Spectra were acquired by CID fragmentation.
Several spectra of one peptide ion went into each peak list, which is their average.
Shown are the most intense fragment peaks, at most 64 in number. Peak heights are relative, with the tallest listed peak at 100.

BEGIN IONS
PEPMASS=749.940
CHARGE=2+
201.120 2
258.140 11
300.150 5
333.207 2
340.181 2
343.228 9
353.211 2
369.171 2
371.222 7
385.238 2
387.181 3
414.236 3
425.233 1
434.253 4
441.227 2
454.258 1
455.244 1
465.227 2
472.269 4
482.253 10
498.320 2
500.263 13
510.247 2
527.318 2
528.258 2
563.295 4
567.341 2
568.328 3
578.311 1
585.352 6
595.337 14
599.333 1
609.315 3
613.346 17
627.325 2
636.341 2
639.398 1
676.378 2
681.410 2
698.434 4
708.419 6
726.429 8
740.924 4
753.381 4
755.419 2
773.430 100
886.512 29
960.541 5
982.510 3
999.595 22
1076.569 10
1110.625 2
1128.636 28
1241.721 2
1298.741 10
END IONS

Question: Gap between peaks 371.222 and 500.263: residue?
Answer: Between the peaks lies a gap of 129.041, matching glutamate (E), for which the residue mass is 129.043.

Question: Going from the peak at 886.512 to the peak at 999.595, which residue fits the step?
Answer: A residue mass of 113.084, that of leucine or isoleucine (L/I), matches the observed gap of 113.083.

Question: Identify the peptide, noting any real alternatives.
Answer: SIGIELIPLETSVK
Estimated probability: 0.99

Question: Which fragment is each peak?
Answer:
333.207: y3
434.253: y4
563.295: y5
676.378: y6
773.430: y7
886.512: y8
999.595: y9
1128.636: y10
1241.721: y11
1298.741: y12
201.120: b2
258.140: b3
371.222: b4
500.263: b5
613.346: b6
726.429: b7
755.419: y7-H2O
1110.625: y10-H2O
353.211: b4-H2O
482.253: b5-H2O
595.337: b6-H2O
708.419: b7-H2O
343.228: a4
472.269: a5
585.352: a6
698.434: a7
740.924: precursor-H2O^2+
300.150: internal GIE
340.181: internal PLE
441.227: internal PLET
528.258: internal PLETS
627.325: internal PLETSV

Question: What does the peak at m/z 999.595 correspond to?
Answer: The ion y9 gives the peak at m/z 999.595; it corresponds to the last 9 residues (LIPLETSVK), charge 1+.

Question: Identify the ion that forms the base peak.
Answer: m/z 773.430 represents y7, namely the last 7 residues (PLETSVK), charge 1+.